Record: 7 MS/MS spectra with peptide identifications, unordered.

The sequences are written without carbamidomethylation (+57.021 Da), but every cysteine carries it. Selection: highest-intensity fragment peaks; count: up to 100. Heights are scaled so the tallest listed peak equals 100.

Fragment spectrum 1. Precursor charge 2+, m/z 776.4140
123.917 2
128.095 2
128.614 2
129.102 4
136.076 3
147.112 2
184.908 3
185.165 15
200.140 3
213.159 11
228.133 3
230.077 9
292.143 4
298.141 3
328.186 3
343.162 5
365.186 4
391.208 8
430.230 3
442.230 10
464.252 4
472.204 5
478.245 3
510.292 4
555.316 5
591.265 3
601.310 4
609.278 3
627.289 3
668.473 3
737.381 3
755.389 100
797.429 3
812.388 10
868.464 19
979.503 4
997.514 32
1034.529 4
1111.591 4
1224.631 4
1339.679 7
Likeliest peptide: VLDNIEIPGHVSMK
P(correct): 99%
Could also be: none found
Chemical formula: C68H114N18O21S
Precursor error: +0.5 ppm
Bond coverage: 10 of 13
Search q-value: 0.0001
From protein: ATP-dependent RNA helicase (LOC113494392, A0A7E5VJX9)
Explained peaks: y7 755.39; y9 997.51; y8 868.46; a2 185.17; b2 213.16; b4 442.23; internal DN 230.08; internal PGHV 391.21; y12 1339.68; b5 555.32; internal LDN 343.16; internal DNIE 472.20; y9-H2O 979.50; y3 365.19; y1-H2O 129.10; y5 601.31; y11 1224.63; y4 464.25; internal NI-CO 200.14; internal PGHVSM 609.28; b7 797.43; internal NI 228.13; y7-H2O 737.38; b3 328.19; y1 147.11

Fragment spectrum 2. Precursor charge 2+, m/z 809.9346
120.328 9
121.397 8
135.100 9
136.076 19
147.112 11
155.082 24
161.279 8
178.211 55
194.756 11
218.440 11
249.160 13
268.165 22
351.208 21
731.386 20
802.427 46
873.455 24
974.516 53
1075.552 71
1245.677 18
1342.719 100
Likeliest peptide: LYPGLTTAASVAAMPR
P(correct): 90%
Could also be: none found
Chemical formula: C72H119N19O21S
Precursor error: -0.1 ppm
Bond coverage: 7 of 15
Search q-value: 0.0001
Explained peaks: y14 1342.72; y11 1075.55; y10 974.52; y8 802.43; internal PG 155.08; y9 873.46; internal PGL 268.17; y7 731.39; Y immonium 136.08; y13 1245.68; a2 249.16

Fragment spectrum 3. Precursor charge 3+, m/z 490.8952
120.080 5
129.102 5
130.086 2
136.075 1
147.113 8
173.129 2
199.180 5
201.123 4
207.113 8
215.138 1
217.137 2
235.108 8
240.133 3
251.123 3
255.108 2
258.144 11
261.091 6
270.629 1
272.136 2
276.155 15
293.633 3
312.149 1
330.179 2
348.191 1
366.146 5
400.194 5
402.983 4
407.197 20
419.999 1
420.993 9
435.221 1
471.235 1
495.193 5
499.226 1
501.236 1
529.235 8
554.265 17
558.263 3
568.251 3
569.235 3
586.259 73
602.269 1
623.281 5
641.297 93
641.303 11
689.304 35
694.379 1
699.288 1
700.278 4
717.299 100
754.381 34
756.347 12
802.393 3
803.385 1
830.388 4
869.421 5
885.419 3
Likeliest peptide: DRQEGMISFMEK
P(correct): 99%
Could also be: none found
Chemical formula: C61H99N17O21S2
Precursor error: -0.3 ppm
Bond coverage: 10 of 11
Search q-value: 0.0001
Explained peaks: b6 717.30; y5 641.30; b5 586.26; a6 689.30; y6 754.38; y3 407.20; y4 554.27; y2 276.16; y2-H2O 258.14; internal SF-CO 207.11; internal SF 235.11; b4 529.24; y1 147.11; internal ME 261.09; internal SFM 366.15; y1-H2O 129.10; internal SFME 495.19; F immonium 120.08; b3 400.19; y5-H2O 623.28; b7 830.39; internal IS 201.12; b6-NH3 700.28; a5 558.26; y7 885.42; b5-NH3 569.24; a7 802.39; b5-H2O 568.25; b5^2 293.63; y1-NH3 130.09; b2-NH3 255.11; b2 272.14; internal ISF-H2O 330.18; internal IS-CO 173.13; internal ISF 348.19; y5-H2O^2 312.15; b6-H2O 699.29; internal RQEG 471.24

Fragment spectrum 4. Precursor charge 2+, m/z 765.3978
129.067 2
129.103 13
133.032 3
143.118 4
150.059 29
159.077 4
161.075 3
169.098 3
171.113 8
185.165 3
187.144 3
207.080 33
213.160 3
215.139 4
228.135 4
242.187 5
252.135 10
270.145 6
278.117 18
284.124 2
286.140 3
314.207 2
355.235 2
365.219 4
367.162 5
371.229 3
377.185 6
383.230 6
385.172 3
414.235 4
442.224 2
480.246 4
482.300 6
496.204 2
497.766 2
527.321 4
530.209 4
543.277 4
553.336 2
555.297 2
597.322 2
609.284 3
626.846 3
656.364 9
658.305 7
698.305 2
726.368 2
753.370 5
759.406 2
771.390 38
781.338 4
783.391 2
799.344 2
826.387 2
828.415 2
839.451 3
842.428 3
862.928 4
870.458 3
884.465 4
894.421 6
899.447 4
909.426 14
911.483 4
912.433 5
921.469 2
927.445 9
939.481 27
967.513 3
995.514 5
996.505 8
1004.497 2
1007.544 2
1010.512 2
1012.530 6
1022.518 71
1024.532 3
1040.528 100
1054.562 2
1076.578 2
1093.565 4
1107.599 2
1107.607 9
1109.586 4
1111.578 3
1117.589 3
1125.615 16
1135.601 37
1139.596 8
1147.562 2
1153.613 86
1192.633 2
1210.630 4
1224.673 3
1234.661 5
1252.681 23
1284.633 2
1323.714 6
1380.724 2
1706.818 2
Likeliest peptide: IKEGVEDPATIVAGM
P(correct): 99%
Could also be: none found
Chemical formula: C66H112N16O23S
Precursor error: +0.2 ppm
Bond coverage: 11 of 14
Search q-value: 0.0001
From protein: Dihydrolipoyllysine-residue succinyltransferase component of 2-oxoglutarate dehydrogenase complex, mitochondrial (LOC113492358, A0A7E5VBH2)
Explained peaks: b10 1040.53; b11 1153.61; b10-H2O 1022.52; b7 771.39; b11-H2O 1135.60; y2 207.08; y1 150.06; b9 939.48; b12 1252.68; y3 278.12; a11 1125.62; internal PAT-H2O 252.14; b6 656.36; internal VA 171.11; b13 1323.71; internal PAT 270.15; a10 1012.53; y4 377.19; internal PATIV 482.30; internal PATI 383.23; b2 242.19; b12-H2O 1234.66; b5 527.32; internal VAG 228.14; internal KEGV 414.24; a9 911.48; internal VA-CO 143.12; internal TI 215.14; internal PA 169.10; internal EGV 286.14; internal IV 213.16; b3 371.23; internal TI-CO 187.14; b12^2 626.85; internal IV-CO 185.17; internal DPAT 385.17; y8 759.41; internal AG 129.07; b9-H2O 921.47; internal DPA 284.12; internal TIV 314.21; internal PATIVA 553.34

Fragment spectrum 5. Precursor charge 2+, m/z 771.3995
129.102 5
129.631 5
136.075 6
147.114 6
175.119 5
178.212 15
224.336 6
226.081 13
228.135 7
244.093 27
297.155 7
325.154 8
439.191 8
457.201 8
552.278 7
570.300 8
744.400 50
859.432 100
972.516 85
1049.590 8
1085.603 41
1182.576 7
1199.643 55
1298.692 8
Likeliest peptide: ENVNLIDINENVR
P(correct): 99%
Could also be: none found
Chemical formula: C64H108N20O24
Precursor error: -0.1 ppm
Bond coverage: 7 of 12
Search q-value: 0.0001
From protein: Zinc finger protein 883-like (LOC113503696, A0A7E5WLJ8)
Explained peaks: y7 859.43; y8 972.52; y10 1199.64; y6 744.40; y9 1085.60; b2 244.09; b2-H2O 226.08; y11 1298.69; b4 457.20; b5 570.30; b4-H2O 439.19; b3-H2O 325.15; b5-H2O 552.28; internal NL 228.14; y1 175.12

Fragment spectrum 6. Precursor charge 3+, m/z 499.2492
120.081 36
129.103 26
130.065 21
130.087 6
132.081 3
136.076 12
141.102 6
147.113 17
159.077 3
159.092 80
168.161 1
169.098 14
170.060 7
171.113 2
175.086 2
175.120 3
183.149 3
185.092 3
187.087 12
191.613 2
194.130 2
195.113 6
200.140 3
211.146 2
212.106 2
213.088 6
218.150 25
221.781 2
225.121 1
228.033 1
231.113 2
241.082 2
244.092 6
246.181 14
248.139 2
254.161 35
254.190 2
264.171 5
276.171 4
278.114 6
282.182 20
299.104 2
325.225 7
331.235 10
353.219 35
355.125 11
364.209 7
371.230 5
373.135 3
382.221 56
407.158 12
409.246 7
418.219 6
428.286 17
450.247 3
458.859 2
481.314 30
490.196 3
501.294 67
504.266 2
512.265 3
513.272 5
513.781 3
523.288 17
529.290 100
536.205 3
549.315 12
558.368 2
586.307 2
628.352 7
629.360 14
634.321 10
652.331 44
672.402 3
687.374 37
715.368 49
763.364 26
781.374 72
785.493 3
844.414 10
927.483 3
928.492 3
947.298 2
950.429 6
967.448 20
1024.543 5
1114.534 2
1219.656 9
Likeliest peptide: RPQFWEENYVK
P(correct): 99%
Could also be: none found
Chemical formula: C70H98N18O19
Precursor error: +0.1 ppm
Bond coverage: 9 of 10
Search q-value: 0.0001
Explained peaks: b4 529.29; W immonium 159.09; y6 781.37; a4 501.29; b3 382.22; b5 715.37; y5 652.33; a5 687.37; F immonium 120.08; b2 254.16; y6-H2O 763.36; y1-H2O 129.10; y7 967.45; y4 523.29; y1 147.11; y2 246.18; Y immonium 136.08; internal ENY 407.16; internal EEN-H2O 355.13; b6 844.41; y5-H2O 634.32; y3 409.25; b3-H2O 364.21; y1-NH3 130.09; internal EN 244.09; y7-NH3 950.43; internal NY 278.11; internal EEN 373.14; b4-NH3 512.27; b3^2 191.61

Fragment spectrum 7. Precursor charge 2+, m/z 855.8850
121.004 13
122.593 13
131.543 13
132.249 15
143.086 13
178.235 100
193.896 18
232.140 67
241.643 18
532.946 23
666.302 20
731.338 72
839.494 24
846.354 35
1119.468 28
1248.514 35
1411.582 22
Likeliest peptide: VSIYECIDGEPTDGR
P(correct): 90%
Could also be: none found
Chemical formula: C71H111N19O28S
Precursor error: -0.7 ppm
Bond coverage: 6 of 14
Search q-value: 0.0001
From protein: Protein suppressor of sable isoform X1 (LOC113498579, A0A7E5W1C9)
Explained peaks: y7 731.34; y2 232.14; y8 846.35; y11 1248.51; y10 1119.47; y12 1411.58

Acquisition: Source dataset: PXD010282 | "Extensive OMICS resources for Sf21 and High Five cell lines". The study's record names Spodoptera frugiperda and Trichoplusia ni. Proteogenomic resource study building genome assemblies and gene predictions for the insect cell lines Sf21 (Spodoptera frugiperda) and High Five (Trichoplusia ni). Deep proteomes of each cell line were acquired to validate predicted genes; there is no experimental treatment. Proteins were cut into peptides with trypsin. Peaks come from MaxQuant's processed lists, in which most multiply charged fragments are given as 1+.